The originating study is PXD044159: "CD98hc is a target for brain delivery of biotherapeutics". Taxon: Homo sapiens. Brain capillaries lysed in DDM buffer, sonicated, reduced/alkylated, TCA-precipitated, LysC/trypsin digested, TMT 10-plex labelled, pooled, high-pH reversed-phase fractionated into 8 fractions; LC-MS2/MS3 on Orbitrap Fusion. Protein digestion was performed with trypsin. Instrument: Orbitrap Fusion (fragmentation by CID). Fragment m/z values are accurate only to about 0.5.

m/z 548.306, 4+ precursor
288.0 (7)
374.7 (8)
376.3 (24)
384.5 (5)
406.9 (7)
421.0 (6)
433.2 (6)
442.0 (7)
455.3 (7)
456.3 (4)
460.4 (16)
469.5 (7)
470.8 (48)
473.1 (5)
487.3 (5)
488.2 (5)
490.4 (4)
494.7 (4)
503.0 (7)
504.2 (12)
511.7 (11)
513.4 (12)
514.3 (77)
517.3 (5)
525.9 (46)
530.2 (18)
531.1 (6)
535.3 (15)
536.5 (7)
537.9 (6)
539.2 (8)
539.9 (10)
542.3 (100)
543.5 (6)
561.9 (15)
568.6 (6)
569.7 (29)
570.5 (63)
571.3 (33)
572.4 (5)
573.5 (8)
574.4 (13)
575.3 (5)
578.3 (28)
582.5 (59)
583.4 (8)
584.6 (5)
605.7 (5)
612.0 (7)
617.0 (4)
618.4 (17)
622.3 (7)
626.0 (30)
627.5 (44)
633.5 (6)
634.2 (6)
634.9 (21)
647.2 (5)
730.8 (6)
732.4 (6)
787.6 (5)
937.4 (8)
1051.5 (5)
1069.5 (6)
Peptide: TFHIFYQLLSGAGEHLK(tmt)
Reliability: very high
Mods: a TMT 6/10/11-plex tag on K17
Molecular formula: C101[13C]4H157N24[15N]O26
Intensity explained: 41%
Cleavages seen: 5 of 16
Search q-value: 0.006
Source protein: Myosin-10 (MYH10, P35580)
Neutral mass: 2189.195 Da
Residues whose order the peaks leave open: T1-Q7, G11-L16
Annotated peaks:
288.0 (7) <unassigned>
374.7 (8) <unassigned>
376.3 (24) <y1>
384.5 (5) <unassigned>
406.9 (7) <unassigned>
421.0 (6) <unassigned>
433.2 (6) <unassigned>
442.0 (7) <unassigned>
455.3 (7) <unassigned>
456.3 (4) <unassigned>
460.4 (16) <unassigned>
469.5 (7) <unassigned>
470.8 (48) <y7++>
473.1 (5) <unassigned>
487.3 (5) <unassigned>
488.2 (5) <unassigned>
490.4 (4) <unassigned>
494.7 (4) <unassigned>
503.0 (7) <unassigned>
504.2 (12) <unassigned>
511.7 (11) <unassigned>
513.4 (12) <unassigned>
514.3 (77) <y8++>
517.3 (5) <unassigned>
525.9 (46) <b8++>
530.2 (18) <unassigned>
531.1 (6) <unassigned>
535.3 (15) <unassigned>
536.5 (7) <unassigned>
537.9 (6) <unassigned>
539.2 (8) <unassigned>
539.9 (10) <unassigned>
542.3 (100) <unassigned>
543.5 (6) <unassigned>
561.9 (15) <unassigned>
568.6 (6) <unassigned>
569.7 (29) <unassigned>
570.5 (63) <y9++>
571.3 (33) <unassigned>
572.4 (5) <unassigned>
573.5 (8) <unassigned>
574.4 (13) <unassigned>
575.3 (5) <unassigned>
578.3 (28) <unassigned>
582.5 (59) <b9++>
583.4 (8) <unassigned>
584.6 (5) <unassigned>
605.7 (5) <unassigned>
612.0 (7) <unassigned>
617.0 (4) <unassigned>
618.4 (17) <unassigned>
622.3 (7) <unassigned>
626.0 (30) <b10++>
627.5 (44) <y10++>
633.5 (6) <unassigned>
634.2 (6) <unassigned>
634.9 (21) <unassigned>
647.2 (5) <unassigned>
730.8 (6) <unassigned>
732.4 (6) <unassigned>
787.6 (5) <unassigned>
937.4 (8) <b7>
1051.5 (5) <unassigned>
1069.5 (6) <unassigned>